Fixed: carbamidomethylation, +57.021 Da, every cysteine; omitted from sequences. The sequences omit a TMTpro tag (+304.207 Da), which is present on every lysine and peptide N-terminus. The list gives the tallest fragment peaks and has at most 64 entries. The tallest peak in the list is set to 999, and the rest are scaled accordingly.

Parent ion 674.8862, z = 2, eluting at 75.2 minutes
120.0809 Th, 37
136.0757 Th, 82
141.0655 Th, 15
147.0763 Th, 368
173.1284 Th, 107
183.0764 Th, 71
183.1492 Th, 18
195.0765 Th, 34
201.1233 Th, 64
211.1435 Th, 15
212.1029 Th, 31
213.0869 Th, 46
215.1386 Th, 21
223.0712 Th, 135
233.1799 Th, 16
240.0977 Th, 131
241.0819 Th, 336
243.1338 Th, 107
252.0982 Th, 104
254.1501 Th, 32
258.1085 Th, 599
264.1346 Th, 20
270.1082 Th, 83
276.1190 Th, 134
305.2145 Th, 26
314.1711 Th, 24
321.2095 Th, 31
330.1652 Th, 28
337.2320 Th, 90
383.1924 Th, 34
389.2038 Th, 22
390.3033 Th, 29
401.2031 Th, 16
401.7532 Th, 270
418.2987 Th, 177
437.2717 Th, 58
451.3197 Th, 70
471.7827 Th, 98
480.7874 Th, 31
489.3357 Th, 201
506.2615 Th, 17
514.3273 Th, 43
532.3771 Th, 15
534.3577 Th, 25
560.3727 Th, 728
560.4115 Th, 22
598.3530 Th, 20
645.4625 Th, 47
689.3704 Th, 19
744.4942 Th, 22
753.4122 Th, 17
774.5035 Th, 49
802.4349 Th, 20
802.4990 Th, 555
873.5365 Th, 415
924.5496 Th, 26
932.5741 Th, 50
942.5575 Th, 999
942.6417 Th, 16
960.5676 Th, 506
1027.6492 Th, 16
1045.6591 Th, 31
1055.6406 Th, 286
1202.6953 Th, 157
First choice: LAALEASIEQ
Confidence: 99%
Mods: only the fixed ones
Formula: C53[13C]7H102N12[15N]2O20
Calculated mass: 1347.7570 Da
Explained intensity: 72%
Backbone bonds with an ion: 8 of 9
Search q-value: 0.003
From protein: Serine/threonine-protein kinase SMG1 (Smg1, Q8BKX6)
Location: 3247-3256
Taxon: Mus musculus
Cleavage: one end was not made by the enzyme
Explained peaks: 147.0763 [y1+], 173.1284 [internal SI-CO], 201.1233 [internal SI], 215.1386 [internal LE-CO], 243.1338 [internal LE], 258.1085 [y2-H2O+], 276.1190 [y2+], 305.2145 [cleaved tag], 314.1711 [internal ALE], 330.1652 [internal SIE], 389.2038 [y3+], 390.3033 [a1+], 401.2031 [internal LEAS], 418.2987 [b1+], 489.3357 [b2+], 532.3771 [a3+], 560.3727 [b3+], 774.5035 [a5+], 802.4990 [b5+], 873.5365 [b6+], 932.5741 [a7+], 942.5575 [b7-H2O+], 960.5676 [b7+], 1055.6406 [b8-H2O+], 1202.6953 [b9+]

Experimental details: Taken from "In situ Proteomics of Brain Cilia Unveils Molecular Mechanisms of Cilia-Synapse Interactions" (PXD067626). Derived from Mus musculus. Sample conditions: extract: streptavidin-enriched biotinylated proteins; fraction: fraction 4. Proteolytic enzyme: trypsin. Fragmentation type: HCD.